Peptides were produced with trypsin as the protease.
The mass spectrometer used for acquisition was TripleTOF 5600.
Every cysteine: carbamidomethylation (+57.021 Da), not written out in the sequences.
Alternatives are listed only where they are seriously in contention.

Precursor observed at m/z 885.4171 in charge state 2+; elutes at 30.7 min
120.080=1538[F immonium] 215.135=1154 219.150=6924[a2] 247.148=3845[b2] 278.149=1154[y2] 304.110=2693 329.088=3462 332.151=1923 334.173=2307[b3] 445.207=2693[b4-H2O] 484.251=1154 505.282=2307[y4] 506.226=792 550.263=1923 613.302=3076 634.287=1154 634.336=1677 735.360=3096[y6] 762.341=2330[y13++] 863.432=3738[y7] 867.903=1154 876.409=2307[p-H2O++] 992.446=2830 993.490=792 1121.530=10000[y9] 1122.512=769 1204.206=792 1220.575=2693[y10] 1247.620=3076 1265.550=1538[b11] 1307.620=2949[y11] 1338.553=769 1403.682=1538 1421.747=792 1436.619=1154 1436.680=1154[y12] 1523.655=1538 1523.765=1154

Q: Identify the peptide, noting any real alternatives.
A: FVSESVEEQTEQVMK - 99%

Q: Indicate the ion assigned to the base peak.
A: Ion: y9. m/z: 1121.530. Corresponds to the last 9 residues (EEQTEQVMK), charge 1+.

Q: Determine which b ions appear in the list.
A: b2, b3 and b11.

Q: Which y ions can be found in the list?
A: y2, y4, y6, y7, y9, y10, y11, y12 and y13.

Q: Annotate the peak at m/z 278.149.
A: It is y2 at m/z 278.149: the last 2 residues (MK), charge 1+.